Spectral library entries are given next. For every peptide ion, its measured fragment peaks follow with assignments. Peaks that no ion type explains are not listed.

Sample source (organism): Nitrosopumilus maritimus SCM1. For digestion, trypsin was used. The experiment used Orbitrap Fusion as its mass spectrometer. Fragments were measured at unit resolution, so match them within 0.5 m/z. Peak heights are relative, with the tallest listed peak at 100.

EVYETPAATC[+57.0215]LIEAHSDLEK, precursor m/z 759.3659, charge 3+
147.1: 15% <y1>
201.2: 84% <a2>
229.2: 37% <b2>
374.2: 16% <b3-H2O>
586.3: 18% <y16^3+>
591.4: 18% <y5>
728.4: 23% <y6>
743.9: 22% <y13^2+>
799.4: 19% <y7>
827.9: 100% <y15^2+>
878.5: 38% <y16^2+>
928.5: 39% <y8>
929.6: 16% <y8 M+1>
943.0: 16% <y17^2+>
1041.6: 31% <y9>
1154.6: 20% <y10>
1314.7: 26% <y11>
1315.7: 15% <y11 M+1>
1415.7: 21% <y12>
1416.7: 20% <y12 M+1>
Estimated confidence: confident

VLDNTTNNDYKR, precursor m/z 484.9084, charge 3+
157.2: 9% <y1-H2O>
175.2: 24% <y1>
185.2: 100% <a2>
213.2: 26% <b2>
455.8: 14% <y7^2+>
466.4: 27% <y3>
467.3: 8% <y3 M+1>
497.3: 9% <y8-H2O^2+>
506.3: 14% <y8^2+>
563.3: 21% <y9^2+ or y4-H2O>
581.4: 17% <y4>
611.9: 10% <y10-H2O^2+>
620.8: 41% <y10^2+>
677.4: 20% <y11^2+ or y5-H2O>
695.4: 21% <y5>
792.4: 12% <y6-NH3>
809.4: 40% <y6>
810.4: 16% <y6 M+1>
893.5: 9% <y7-NH3>
910.5: 47% <y7>
911.5: 26% <y7 M+1>
1011.5: 17% <y8>
1012.5: 12% <y8 M+1>
Estimated confidence: confident

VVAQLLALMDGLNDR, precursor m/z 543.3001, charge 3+
171.2: 29% <a2>
175.1: 19% <y1>
199.2: 15% <b2>
370.3: 11% <a4>
398.3: 12% <b4>
404.2: 35% <y3>
511.4: 19% <b5>
517.3: 21% <y4>
574.4: 72% <y5>
575.3: 19% <y5 M+1>
596.4: 21% <a6>
624.5: 14% <b6>
689.4: 100% <y6>
690.3: 35% <y6 M+1>
695.5: 29% <b7>
696.5: 14% <b7 M+1>
802.4: 11% <y7-H2O>
808.5: 11% <b8>
820.4: 44% <y7>
821.4: 27% <y7 M+1>
933.4: 18% <y8>
934.5: 12% <y8 M+1>
1004.5: 14% <y9>
Estimated confidence: confident